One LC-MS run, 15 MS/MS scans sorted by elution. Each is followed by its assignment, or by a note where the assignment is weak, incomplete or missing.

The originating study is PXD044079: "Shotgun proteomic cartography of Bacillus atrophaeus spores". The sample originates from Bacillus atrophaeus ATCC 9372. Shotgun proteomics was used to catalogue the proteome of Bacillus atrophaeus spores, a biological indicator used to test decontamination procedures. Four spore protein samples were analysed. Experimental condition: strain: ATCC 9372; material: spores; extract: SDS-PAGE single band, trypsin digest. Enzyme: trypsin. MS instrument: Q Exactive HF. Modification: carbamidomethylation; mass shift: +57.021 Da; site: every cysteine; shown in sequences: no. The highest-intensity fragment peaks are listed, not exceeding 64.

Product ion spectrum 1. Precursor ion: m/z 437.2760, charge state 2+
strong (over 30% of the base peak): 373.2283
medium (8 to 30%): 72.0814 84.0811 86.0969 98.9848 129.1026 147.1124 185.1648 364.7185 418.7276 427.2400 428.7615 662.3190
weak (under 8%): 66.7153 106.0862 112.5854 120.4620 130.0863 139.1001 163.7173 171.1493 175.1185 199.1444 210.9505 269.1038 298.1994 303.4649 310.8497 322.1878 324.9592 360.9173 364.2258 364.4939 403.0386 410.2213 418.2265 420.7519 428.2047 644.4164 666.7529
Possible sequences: no reliable match

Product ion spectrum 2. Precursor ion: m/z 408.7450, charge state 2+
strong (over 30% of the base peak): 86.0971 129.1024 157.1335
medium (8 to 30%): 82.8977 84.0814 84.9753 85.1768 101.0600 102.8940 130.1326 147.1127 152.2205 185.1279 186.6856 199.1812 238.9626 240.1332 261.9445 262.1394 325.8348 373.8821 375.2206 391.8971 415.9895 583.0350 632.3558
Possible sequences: {"AIEKIDK": 0.60}
Peak identities:
84.0814,Imm-K-NH3
86.0971,Imm-L/I
129.1024,y_1-H2O
147.1127,y_1
157.1335,a_2
185.1279,b_2
262.1394,y_2
375.2206,y_3
632.3558,y_5

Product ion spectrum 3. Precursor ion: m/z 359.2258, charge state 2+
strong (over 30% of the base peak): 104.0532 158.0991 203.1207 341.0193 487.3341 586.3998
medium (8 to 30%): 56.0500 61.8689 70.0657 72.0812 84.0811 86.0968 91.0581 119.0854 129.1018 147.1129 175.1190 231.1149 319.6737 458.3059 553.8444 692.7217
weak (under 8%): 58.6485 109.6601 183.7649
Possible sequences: no confident match

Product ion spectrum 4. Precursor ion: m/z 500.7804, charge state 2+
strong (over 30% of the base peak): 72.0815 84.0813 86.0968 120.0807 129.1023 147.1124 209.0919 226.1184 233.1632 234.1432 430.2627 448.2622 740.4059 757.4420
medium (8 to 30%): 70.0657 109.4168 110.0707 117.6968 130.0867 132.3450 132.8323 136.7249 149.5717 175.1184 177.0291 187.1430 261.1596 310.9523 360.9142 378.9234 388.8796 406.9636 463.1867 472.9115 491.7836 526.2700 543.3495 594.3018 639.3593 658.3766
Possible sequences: {"FITLHNGAK": 0.60}
Peak identities:
84.0813,Imm-K-NH3
86.0968,Imm-L/I
110.0707,Imm-H
120.0807,Imm-F
129.1023,y_1-H2O
130.0867,y_1-NH3
147.1124,y_1
233.1632,a_2
261.1596,b_2
491.7836,prec-H2O^2+
526.2700,y_5
639.3593,y_6
740.4059,y_7
Probably co-isolated: NKVDLPVSK (2+), giving y_2 234.1432, y_4 430.2627, y_5 543.3495, y_6 658.3766, y_7 757.4420

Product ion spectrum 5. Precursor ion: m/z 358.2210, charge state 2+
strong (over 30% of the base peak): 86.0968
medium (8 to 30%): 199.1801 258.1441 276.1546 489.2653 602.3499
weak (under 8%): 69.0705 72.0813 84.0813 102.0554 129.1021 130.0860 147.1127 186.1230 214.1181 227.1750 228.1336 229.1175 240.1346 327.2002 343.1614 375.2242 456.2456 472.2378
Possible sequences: {"LIEAAAK": 0.45, "IIEAAAK": 0.10}
Peak identities (first sequence):
84.0813,Imm-K-NH3
86.0968,Imm-L/I
102.0554,Imm-E
129.1021,y_1-H2O
130.0860,y_1-NH3
147.1127,y_1
199.1801,a_2
214.1181,internal AAA
227.1750,b_2
343.1614,internal EAAA
472.2378,y_5-NH3
489.2653,y_5
602.3499,y_6

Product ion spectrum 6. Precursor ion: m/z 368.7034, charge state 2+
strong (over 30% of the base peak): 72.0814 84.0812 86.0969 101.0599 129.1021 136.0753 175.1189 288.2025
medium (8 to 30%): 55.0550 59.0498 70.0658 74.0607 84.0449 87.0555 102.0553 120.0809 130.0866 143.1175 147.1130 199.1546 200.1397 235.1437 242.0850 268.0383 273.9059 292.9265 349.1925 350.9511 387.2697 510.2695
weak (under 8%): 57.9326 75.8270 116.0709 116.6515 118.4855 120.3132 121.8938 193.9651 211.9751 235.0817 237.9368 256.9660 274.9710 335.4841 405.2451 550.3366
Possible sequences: no confident match

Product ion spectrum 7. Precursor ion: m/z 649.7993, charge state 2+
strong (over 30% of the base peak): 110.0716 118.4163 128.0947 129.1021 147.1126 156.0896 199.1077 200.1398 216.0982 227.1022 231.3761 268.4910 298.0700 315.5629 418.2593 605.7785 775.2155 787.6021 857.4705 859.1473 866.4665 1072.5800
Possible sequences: no confident match

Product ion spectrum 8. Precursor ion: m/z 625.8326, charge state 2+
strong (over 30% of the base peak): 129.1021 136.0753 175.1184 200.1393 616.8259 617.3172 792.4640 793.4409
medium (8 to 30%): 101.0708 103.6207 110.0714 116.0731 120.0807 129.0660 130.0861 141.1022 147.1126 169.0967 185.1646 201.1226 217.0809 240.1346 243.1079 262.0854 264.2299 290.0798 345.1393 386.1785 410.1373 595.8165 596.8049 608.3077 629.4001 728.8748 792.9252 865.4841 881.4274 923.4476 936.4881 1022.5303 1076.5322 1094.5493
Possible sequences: no reliable match

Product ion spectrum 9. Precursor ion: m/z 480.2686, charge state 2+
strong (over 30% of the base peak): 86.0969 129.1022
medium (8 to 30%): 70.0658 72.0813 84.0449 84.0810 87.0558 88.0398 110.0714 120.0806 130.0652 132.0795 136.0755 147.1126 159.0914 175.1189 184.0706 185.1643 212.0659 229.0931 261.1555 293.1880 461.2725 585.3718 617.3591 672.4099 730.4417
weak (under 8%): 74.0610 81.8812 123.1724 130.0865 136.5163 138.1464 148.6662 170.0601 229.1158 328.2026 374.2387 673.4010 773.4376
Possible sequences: none found

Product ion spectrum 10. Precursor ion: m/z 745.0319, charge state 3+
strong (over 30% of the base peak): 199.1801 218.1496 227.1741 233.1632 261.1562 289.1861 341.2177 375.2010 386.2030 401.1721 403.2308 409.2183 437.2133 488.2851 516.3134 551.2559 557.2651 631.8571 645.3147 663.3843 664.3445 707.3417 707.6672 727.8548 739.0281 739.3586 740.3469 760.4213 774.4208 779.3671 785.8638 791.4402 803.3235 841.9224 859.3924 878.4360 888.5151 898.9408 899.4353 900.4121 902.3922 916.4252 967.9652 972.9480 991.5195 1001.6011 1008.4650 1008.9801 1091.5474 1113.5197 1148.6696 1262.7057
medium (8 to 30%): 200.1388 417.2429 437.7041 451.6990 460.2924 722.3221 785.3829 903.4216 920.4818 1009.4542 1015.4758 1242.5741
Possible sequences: not identified

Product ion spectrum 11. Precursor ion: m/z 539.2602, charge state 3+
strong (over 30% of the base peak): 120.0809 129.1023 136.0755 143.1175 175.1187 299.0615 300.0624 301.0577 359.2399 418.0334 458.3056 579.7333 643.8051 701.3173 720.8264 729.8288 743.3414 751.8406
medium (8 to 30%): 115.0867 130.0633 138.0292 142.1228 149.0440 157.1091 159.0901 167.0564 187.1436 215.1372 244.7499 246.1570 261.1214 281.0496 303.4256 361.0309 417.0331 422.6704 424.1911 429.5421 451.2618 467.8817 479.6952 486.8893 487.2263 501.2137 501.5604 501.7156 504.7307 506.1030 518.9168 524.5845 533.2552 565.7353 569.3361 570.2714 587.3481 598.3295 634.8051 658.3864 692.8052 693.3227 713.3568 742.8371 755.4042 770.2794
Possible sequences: unidentified

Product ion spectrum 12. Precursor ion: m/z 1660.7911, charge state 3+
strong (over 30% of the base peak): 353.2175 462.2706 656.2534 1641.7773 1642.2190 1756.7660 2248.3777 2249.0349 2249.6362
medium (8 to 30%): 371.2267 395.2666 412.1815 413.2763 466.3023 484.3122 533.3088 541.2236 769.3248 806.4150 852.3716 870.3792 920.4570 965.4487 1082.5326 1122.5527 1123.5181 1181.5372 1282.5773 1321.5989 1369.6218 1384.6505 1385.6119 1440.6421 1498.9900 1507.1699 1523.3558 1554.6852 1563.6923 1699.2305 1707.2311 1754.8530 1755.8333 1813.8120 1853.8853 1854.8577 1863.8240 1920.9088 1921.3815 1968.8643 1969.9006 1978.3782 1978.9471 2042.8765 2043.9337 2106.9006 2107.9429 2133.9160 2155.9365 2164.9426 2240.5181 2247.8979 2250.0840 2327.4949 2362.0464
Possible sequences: no confident match

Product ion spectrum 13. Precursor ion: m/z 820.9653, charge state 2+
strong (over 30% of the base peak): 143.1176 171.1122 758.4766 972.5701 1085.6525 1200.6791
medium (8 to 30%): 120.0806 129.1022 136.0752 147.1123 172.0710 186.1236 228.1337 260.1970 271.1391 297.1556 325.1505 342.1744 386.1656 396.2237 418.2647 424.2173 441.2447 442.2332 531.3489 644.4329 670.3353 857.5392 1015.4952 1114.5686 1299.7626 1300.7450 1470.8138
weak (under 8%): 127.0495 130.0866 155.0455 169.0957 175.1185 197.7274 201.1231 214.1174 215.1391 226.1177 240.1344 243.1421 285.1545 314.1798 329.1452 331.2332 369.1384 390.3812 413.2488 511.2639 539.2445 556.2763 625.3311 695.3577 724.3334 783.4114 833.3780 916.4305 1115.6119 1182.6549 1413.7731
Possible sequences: unassigned

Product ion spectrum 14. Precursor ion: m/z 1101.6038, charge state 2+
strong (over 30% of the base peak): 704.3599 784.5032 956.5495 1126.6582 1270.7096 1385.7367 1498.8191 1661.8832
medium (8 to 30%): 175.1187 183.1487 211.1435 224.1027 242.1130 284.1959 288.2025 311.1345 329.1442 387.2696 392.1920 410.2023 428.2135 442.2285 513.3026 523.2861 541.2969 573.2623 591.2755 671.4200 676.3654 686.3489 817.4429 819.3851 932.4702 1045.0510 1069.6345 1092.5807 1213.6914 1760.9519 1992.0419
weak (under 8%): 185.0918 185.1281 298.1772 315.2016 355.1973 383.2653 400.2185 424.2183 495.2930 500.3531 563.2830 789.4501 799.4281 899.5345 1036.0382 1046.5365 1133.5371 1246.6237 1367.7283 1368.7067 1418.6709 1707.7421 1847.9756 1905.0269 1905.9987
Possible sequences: {"IAGLEGYLGQIAERVPLQM[Oxidation]K": 0.30}
Peak identities:
185.1281,b_2
513.3026,a_6
523.2861,b_6-H2O
541.2969,b_6
676.3654,a_7
686.3489,b_7-H2O
704.3599,b_7
789.4501,a_8
799.4281,b_8-H2O
817.4429,b_8
1036.0382,y_19-H2O^2+
1045.0510,y_19^2+
1092.5807,prec-H2O^2+
1367.7283,y_12-H2O
1368.7067,y_12-NH3
1385.7367,y_12
1498.8191,y_13
1661.8832,y_14
1847.9756,y_16
Probably co-isolated: IPSGSVYIDGSGIGDIGNIVLR (2+), giving y_1 175.1187, b_2 211.1435, y_2 288.2025, b_3 298.1772, b_4 355.1973, y_3 387.2696, b_5 442.2285, y_4 500.3531, y_6 671.4200, y_7 784.5032, y_8 899.5345, b_9 932.4702, y_9 956.5495, y_10 1069.6345, y_11 1126.6582, b_12 1133.5371, y_12 1213.6914, b_13 1246.6237, y_13 1270.7096, b_15 1418.6709, y_17 1760.9519, y_20 1992.0419

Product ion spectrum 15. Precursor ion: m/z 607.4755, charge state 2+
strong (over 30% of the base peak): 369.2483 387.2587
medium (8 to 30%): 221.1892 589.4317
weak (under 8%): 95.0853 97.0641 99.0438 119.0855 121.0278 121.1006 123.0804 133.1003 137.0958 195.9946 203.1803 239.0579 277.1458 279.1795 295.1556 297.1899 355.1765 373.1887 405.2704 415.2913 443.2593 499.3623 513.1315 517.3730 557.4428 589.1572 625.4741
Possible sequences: not identified